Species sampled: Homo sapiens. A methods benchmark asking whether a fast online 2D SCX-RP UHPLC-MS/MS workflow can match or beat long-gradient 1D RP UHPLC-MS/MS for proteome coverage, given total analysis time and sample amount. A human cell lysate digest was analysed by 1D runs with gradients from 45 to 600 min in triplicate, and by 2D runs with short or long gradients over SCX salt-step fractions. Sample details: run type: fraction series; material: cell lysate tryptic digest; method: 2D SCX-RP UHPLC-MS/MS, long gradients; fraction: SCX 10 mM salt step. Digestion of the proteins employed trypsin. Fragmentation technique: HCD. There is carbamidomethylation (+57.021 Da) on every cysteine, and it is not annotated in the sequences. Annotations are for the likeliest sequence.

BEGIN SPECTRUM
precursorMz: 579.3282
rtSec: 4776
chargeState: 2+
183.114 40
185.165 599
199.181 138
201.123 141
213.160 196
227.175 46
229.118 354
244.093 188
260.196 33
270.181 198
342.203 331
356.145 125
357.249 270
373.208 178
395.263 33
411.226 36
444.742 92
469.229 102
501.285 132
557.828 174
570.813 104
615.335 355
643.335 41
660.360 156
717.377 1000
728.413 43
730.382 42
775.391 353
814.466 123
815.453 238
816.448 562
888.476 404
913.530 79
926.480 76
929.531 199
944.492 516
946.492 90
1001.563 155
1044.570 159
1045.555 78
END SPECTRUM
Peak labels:
260.196	y2
357.249	y3
660.360	y6
717.377	y7
816.448	y8
929.531	y9
229.118	b2
342.203	b3
643.335	y6-NH3
201.123	a2
570.813	parent-NH3²⁺
185.165	int. LV-CO
213.160	int. LV
270.181	int. LVG
Ranking:
1. LDLVGSSQ[Deamidated]PIK (confidence 0.99)
Modifications: deamidation on Q8 | Calculated mass: 1156.6340 Da | Intensity explained: 51% | Cleavages seen: 6 of 10 | Protein: Ubiquitin carboxyl-terminal hydrolase 24 (USP24, Q9UPU5) | Position in protein: 1346-1356 | Neutral mass: 1156.642 Da